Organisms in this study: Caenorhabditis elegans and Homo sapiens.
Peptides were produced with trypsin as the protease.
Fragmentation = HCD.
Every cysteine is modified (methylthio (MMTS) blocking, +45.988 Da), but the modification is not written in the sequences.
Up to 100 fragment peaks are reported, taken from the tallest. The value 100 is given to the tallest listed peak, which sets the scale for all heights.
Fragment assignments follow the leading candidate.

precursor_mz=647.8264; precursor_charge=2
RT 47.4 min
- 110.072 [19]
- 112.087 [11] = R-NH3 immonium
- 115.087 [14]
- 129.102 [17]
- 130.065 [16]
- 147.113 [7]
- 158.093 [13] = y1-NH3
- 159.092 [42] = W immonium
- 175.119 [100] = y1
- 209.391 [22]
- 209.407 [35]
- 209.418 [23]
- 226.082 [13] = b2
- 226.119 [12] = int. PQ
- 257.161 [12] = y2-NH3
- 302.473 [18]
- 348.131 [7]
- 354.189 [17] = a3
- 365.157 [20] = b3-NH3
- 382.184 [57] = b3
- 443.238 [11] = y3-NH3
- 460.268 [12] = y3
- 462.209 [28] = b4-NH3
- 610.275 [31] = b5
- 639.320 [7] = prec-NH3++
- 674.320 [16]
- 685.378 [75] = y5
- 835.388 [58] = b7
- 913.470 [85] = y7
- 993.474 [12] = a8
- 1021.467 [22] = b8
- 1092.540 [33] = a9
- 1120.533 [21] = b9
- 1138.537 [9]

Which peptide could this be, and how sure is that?
[Gln->pyro-Glu]-QNRPMPQWVR (confidence 0.99)

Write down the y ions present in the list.
y1, y3, y5 and y7.